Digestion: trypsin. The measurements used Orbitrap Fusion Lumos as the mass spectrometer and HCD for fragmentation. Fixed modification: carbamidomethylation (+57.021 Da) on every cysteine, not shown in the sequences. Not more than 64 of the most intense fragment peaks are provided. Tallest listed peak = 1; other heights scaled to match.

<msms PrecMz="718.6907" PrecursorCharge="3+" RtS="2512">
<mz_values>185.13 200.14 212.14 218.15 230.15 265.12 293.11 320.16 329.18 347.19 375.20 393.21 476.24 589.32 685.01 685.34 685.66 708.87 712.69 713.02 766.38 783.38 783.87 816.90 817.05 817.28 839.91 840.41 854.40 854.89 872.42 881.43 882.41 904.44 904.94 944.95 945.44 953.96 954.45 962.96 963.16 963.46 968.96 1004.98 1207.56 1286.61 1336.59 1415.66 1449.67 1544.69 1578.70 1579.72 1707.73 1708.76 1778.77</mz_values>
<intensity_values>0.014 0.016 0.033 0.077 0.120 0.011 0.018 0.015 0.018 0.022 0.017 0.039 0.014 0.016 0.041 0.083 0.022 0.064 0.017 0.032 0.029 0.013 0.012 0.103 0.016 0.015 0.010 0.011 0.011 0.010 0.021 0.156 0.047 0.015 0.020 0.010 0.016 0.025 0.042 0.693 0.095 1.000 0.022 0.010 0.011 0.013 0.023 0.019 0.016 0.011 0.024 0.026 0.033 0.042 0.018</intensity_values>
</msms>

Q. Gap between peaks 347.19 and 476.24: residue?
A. The residue mass of glutamate (E) is 129.04, which matches the gap of 129.05.

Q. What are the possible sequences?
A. TKYETDAIQRTEELEEAK
Posterior probability: 99%
Competing matches: -

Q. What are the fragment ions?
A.
218.15 → y2
347.19 → y3
476.24 → y4
589.32 → y5
708.87 → y12^2+
766.38 → y13^2+
816.90 → y14^2+
881.43 → y15^2+
962.96 → y16^2+
230.15 → b2
393.21 → b3
783.38 → b13^2+
839.91 → b14^2+
904.44 → b15^2+
968.96 → b16^2+
200.14 → y2-H2O
329.18 → y3-H2O
872.42 → y15-H2O^2+
953.96 → y16-H2O^2+
954.45 → y16-NH3^2+
212.14 → b2-H2O
375.20 → b3-H2O
712.69 → prec-H2O^3+
713.02 → prec-NH3^3+
185.13 → AI internal
265.12 → YE-CO internal
293.11 → YE internal
840.41 → b14^2+ isotope
963.46 → y16^2+ isotope